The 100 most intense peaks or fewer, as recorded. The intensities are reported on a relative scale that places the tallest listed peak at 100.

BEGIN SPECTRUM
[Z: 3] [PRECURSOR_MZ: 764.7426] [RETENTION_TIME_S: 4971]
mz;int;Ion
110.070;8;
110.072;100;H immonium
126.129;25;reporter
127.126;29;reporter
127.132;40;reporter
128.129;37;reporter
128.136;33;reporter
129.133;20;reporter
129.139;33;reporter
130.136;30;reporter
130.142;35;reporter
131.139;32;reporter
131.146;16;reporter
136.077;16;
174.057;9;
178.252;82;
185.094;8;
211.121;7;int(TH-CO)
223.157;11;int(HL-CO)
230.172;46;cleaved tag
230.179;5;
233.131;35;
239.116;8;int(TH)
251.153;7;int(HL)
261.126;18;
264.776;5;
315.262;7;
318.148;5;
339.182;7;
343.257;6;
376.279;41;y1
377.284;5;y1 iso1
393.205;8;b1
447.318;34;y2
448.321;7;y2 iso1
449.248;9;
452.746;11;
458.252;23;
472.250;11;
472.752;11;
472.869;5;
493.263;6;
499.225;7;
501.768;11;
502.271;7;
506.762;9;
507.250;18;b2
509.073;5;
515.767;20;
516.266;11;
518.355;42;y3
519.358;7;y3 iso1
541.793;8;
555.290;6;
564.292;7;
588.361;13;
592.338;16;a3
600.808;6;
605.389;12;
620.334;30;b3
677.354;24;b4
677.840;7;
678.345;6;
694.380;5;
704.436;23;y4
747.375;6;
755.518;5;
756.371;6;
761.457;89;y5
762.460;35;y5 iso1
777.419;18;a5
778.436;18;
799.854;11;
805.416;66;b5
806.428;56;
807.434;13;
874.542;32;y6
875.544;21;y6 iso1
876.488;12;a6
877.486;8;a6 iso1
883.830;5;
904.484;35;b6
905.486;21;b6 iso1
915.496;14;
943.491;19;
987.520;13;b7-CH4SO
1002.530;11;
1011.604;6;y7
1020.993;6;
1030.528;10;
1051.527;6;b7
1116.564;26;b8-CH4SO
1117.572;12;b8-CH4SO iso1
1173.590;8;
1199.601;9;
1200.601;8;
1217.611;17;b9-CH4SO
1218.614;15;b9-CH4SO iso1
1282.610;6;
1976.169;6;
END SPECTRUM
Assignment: (tmt)-M(diox)NIGQVM(ox)ETHLGWAAK(tmt), 90%
Modifications: a TMT 6/10/11-plex tag on the N-terminus, dioxidation on M1, oxidation on M7 and a TMT 6/10/11-plex tag on K16 | Calculated monoisotopic mass: 2291.1808 Da | Bond coverage: 14 of 15 | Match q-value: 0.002 | From protein: DNA-directed RNA polymerase subunit beta (rpoB, B8G1V8) | Protein positions: 868-883 | Protein's organism: Desulfitobacterium hafniense | Observed mass: 2291.206 Da

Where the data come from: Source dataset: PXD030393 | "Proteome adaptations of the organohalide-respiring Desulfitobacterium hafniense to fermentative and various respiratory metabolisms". The sample originates from Desulfitobacterium hafniense DCB-2. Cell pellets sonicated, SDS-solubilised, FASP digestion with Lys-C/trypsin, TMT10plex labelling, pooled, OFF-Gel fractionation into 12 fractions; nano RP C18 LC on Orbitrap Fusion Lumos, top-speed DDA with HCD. Sample conditions: strain: DCB-2; material: cells; extract: OFF-Gel peptide fraction; fraction: 09. The peptides result from digestion with trypsin. For these measurements the instrument was Orbitrap Fusion Lumos and fragmentation was done by HCD.